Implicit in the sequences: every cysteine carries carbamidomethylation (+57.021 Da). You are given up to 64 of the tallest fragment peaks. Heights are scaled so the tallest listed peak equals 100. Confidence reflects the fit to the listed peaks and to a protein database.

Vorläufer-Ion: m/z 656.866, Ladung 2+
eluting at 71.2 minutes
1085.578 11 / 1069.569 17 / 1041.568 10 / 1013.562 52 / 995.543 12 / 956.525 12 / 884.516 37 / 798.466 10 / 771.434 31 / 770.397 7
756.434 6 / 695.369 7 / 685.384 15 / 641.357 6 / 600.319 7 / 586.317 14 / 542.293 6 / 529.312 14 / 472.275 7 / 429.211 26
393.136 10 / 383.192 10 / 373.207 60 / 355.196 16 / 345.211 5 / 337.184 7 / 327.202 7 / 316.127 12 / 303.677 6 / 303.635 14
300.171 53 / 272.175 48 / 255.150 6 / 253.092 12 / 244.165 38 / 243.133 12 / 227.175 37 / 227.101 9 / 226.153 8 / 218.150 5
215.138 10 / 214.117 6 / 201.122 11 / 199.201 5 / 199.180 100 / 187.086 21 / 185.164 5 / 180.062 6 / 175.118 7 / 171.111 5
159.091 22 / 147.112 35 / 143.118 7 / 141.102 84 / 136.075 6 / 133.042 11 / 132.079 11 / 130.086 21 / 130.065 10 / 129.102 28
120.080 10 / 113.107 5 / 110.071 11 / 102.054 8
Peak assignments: 147.11 = y1, 244.17 = y2, 373.21 = y3, 529.31 = y4, 771.43 = y6, 884.52 = y7, 1013.56 = y8, 600.32 = y9^2, 300.17 = b2, 429.21 = b3, 542.29 = b4, 1069.57 = b8, 129.10 = y1-18, 130.09 = y1-17, 226.15 = y2-18, 355.20 = y3-18, 995.54 = y8-18, 272.18 = a2, 1041.57 = a8, 199.18 = int(LL-28), 215.14 = int(EL-28), 227.10 = int(EP), 227.18 = int(LL), 243.13 = int(EL), 316.13 = int(WE), 102.05 = imm(E), 159.09 = imm(W)
Sequence: LWELLEREPK
How sure: 99%
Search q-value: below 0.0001; Observed mass: 1311.717 Da

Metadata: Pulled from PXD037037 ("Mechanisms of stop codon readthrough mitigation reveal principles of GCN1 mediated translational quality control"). Organisms in this study: Caenorhabditis elegans and Homo sapiens. Digestion protease: trypsin. Instrument and fragmentation method: Q Exactive HF, HCD.